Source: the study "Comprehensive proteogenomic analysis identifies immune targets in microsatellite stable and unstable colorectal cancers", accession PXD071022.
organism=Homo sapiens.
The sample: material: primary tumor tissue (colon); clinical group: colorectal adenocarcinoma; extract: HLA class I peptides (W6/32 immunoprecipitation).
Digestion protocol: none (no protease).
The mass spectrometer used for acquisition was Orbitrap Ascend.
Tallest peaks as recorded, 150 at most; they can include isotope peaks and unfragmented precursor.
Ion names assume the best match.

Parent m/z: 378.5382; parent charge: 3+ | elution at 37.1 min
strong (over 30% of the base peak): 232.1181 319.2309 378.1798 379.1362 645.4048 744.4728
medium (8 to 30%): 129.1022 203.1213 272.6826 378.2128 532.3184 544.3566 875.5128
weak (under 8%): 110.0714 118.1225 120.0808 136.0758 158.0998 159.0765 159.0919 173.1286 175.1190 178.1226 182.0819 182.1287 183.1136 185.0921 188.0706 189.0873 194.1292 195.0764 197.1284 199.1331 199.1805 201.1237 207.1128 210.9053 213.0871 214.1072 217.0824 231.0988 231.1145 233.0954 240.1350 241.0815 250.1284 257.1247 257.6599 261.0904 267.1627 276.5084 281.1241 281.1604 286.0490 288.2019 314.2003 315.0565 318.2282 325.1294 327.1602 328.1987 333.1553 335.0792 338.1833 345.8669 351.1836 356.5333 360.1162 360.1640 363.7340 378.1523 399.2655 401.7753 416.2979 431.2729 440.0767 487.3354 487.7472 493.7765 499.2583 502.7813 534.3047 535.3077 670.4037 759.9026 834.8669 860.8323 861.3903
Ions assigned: [(288.20, "y2 +RL"), (416.30, "y3 +K"), (487.34, "y4 +A"), (544.36, "y5 +G"), (272.68, "y5^2"), (645.40, "y6 +T"), (744.47, "y7 +V"), (875.51, "y8 +M"), (502.78, "y9^2 +E"), (314.20, "y6-H2O^2"), (363.73, "y7-H2O^2"), (493.78, "y9-H2O^2"), (241.08, "b2-H2O"), (231.10, "a2"), (159.08, "internal TG"), (173.13, "internal VT-CO"), (183.11, "internal VT-H2O"), (201.12, "internal VT"), (203.12, "internal MV-CO"), (231.11, "internal MV"), (233.10, "internal EM-CO"), (261.09, "internal EM")]
Top candidate: EEMVTGAKRL
How sure: 0.99
Also possible: none in contention
Formula: C47H84N14O16S
Theoretical neutral mass: 1132.5910 Da
Mass error: +1.5 ppm
Matched intensity: 38%
Bonds covered: 8 of 9
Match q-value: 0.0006
Protein: E3 ubiquitin-protein ligase synoviolin (SYVN1, Q86TM6)
Taxon: Homo sapiens